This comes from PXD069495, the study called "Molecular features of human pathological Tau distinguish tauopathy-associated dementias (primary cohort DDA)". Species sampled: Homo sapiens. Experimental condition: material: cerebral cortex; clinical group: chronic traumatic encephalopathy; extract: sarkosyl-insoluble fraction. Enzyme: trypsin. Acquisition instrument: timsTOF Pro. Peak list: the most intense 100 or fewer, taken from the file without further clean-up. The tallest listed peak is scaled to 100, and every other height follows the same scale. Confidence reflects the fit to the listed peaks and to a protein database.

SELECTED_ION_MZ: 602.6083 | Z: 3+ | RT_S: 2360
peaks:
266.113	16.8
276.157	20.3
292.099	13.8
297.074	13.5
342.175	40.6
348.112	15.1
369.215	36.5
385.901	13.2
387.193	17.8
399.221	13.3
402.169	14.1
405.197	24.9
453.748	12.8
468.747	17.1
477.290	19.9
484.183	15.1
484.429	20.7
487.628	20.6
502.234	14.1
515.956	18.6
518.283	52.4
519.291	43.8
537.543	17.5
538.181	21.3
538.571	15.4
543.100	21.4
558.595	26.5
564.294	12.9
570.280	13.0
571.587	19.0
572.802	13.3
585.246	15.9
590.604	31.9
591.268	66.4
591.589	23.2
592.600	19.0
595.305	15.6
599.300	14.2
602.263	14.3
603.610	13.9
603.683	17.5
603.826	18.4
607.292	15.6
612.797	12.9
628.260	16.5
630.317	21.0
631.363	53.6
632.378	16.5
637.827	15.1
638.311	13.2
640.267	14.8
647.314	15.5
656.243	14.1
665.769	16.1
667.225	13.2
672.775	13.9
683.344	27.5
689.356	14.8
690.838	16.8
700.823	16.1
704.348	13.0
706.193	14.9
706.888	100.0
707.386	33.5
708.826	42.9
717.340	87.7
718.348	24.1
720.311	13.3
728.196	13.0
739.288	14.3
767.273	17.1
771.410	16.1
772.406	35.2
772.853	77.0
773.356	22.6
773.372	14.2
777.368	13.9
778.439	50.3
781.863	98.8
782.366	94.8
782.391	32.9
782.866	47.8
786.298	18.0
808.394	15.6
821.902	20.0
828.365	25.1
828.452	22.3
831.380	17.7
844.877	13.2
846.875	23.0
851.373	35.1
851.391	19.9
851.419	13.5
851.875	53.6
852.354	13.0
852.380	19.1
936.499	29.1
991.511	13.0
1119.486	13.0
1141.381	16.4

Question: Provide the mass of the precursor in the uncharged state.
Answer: Subtract 1.00728 from the m/z and multiply the result by 3: 1804.803 Da.

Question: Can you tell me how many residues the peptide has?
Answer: 14 residues long.

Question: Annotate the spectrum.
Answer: y2 276.16 | y3 405.20 | y4 518.28 | y5 631.36 | y6 778.44 | y7^2 453.75 | y9^2 572.80 | y10^2 630.32 | y11^2 717.34 | y12^2 781.86 | y3-H2O 387.19 | y9-NH3^2 564.29 | y11-NH3^2 708.83 | y12-H2O^2 772.85 | y12-H2O^2 M+1 773.36 | y12^2 M+1 782.37 | y12^2 M+2 782.87

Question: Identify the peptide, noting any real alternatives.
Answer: NEEC[+71.0371]DHTQFLIEEK, 99%

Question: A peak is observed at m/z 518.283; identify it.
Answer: The ion at m/z 518.283 is y4, corresponding to the last 4 residues (IEEK), charge 1+.

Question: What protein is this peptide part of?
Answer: Guanylate cyclase soluble subunit beta-1 (GUCY1B1, Q02153), residues 171 to 184.

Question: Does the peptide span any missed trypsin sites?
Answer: None.

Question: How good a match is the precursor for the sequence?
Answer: m/z (calc) = 602.6052; error = +5.1 ppm.